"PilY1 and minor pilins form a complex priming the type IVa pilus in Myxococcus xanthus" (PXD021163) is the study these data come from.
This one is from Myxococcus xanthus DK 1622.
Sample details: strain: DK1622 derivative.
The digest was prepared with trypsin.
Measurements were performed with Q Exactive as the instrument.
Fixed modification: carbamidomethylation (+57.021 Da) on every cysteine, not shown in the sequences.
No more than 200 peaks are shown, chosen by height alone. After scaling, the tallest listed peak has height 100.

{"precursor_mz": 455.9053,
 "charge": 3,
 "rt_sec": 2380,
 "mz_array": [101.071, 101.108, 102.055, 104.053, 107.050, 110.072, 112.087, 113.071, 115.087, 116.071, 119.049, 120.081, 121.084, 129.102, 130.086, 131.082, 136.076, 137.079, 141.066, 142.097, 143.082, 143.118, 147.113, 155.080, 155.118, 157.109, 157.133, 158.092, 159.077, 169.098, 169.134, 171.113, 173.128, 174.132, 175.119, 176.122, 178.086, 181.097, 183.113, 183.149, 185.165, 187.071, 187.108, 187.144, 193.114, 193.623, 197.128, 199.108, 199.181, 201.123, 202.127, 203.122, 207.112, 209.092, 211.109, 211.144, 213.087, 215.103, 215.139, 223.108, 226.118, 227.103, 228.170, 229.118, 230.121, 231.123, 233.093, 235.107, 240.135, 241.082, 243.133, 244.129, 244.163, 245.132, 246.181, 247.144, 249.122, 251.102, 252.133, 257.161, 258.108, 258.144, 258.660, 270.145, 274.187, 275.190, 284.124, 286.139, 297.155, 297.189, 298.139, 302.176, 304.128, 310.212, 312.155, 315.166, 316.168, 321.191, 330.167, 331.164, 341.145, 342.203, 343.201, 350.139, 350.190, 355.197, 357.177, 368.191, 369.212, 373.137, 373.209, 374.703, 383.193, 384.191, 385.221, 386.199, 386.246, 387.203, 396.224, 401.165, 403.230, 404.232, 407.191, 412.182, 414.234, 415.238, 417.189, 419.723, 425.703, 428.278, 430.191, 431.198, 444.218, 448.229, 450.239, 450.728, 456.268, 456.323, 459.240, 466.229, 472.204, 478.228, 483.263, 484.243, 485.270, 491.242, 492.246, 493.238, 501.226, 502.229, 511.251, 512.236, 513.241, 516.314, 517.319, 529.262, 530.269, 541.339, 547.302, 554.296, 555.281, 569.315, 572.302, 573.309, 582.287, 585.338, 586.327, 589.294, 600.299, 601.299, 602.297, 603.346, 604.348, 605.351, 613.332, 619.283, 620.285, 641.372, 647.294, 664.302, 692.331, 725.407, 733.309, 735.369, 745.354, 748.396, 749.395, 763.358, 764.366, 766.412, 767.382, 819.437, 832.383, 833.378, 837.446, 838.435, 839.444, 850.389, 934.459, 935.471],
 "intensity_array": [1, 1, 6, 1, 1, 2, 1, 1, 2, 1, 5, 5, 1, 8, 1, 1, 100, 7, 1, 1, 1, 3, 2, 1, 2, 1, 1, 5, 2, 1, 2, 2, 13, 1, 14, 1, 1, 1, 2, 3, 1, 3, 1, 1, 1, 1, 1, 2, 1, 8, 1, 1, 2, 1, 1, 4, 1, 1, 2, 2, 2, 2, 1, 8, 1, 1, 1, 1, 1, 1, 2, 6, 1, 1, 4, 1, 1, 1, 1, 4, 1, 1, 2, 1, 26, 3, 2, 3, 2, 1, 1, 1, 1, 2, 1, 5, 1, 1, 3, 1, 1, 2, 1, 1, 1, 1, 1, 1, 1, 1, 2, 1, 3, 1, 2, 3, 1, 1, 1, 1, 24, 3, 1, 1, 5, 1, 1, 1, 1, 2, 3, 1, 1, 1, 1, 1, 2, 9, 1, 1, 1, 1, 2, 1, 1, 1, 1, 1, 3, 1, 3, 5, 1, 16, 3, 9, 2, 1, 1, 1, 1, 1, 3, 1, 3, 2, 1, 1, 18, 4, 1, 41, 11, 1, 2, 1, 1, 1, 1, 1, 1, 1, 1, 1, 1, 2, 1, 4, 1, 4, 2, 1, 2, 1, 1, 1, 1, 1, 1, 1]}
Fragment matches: 175.119 y1 +R, 274.187 y2 +V, 403.230 y3 +E, 516.314 y4 +L, 258.660 y4^2+, 603.346 y5 +S, 302.176 y5^2+, 766.412 y6 +Y, 837.446 y7 +A, 244.129 b2 +KD, 315.166 b3 +A, 414.234 b4 +V, 529.262 b5 +D, 600.299 b6 +A, 763.358 b7 +Y, 850.389 b8 +S, 425.703 b8^2+, 157.109 y1-18, 158.092 y1-17, 257.161 y2-17, 385.221 y3-18, 386.199 y3-17, 193.114 y3-18^2+, 585.338 y5-18, 748.396 y6-18, 374.703 y6-18^2+, 819.437 y7-18, 934.459 y8-18, 226.118 b2-18, 227.103 b2-17, 297.155 b3-18, 298.139 b3-17, 396.224 b4-18, 199.108 b4-17^2+, 511.251 b5-18, 512.236 b5-17, 582.287 b6-18, 745.354 b7-18, 832.383 b8-18, 417.189 b8-17^2+, 101.108 a1, 572.302 a6, 735.369 a7, 143.118 internal AV-28, 159.077 internal DA-28, 171.113 internal AV, 173.128 internal SL-28, 183.113 internal SL-18, 187.071 internal DA, 187.108 internal VD-28, 201.123 internal SL, 207.112 internal AY-28, 211.109 internal EV-18, 215.103 internal VD, 215.139 internal LE-28, 223.108 internal YS-28, 229.118 internal EV, 233.093 internal YS-18, 235.107 internal AY, 243.133 internal LE, 251.102 internal YS, 286.139 internal DAV, 312.155 internal SLE-18, 330.167 internal SLE, 342.203 internal LEV, 357.177 internal AVDA, 401.165 internal DAVD, 102.055 imm(E), 112.087 imm(R-17), 136.076 imm(Y), 137.079 imm(Y) M+1, 174.132 internal SL-28 M+1, 176.122 y1 M+1, 202.127 internal SL M+1, 230.121 internal EV M+1, 245.132 b2 M+1, 275.190 y2 M+1, 316.168 b3 M+1, 387.203 y3-17 M+1, 404.232 y3 M+1, 415.238 b4 M+1, 513.241 b5-17 M+1, 517.319 y4 M+1, 530.269 b5 M+1, 573.309 a6 M+1, 601.299 b6 M+1, 602.297 b6 M+2, 604.348 y5 M+1, 605.351 y5 M+2, 749.395 y6-18 M+1, 764.366 b7 M+1
Candidates, best first:
#1 KDAVDAYSLEVR, 0.99
PTMs: none; Molecular formula: C59H96N16O21; Precursor error: +0.3 ppm; Matched intensity: 78%; Backbone bonds with an ion: 10 of 11; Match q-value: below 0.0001; From protein: arsenite-transporting ATPase (MXAN_4294, Q1D4F4); Location: 316-327; Taxon: Myxococcus xanthus; Measured neutral mass: 1364.694 Da